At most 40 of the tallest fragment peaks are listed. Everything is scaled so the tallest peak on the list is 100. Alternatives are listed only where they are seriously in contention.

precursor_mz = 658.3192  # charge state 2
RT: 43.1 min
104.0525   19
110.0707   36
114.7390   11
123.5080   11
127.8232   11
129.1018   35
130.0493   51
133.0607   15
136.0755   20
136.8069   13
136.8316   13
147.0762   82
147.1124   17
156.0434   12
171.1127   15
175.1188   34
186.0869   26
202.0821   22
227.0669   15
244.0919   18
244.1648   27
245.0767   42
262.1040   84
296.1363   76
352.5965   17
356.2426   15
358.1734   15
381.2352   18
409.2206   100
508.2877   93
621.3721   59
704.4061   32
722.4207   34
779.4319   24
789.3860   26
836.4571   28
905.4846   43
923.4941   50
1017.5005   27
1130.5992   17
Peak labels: 104.0525 (M immonium), 110.0707 (H immonium), 130.0493 (y1-NH3), 147.0762 (y1), 202.0821 (int. GGS), 244.0919 (y2-H2O), 245.0767 (y2-NH3), 262.1040 (y2), 296.1363 (b3), 409.2206 (b4), 508.2877 (b5), 621.3721 (b6), 704.4061 (b7-H2O), 722.4207 (b7), 779.4319 (b8), 836.4571 (b9), 905.4846 (b10-H2O), 923.4941 (b10)
Putative peptide: ASHLVLTGGSMDQ
Match confidence: near certain, 99%
Modified residues: none | Chemical formula: C54H90N16O20S | Mass error: +0.0 ppm | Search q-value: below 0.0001 | Precursor neutral mass: 1314.624 Da | Order not fixed by the main ion series: A1-H3

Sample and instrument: The analysed material came from Toxoplasma gondii ME49. The sample: strain: ME49; extract: in-gel tryptic digest. Proteins were subjected to digestion with trypsin. The spectra were recorded on Orbitrap Eclipse.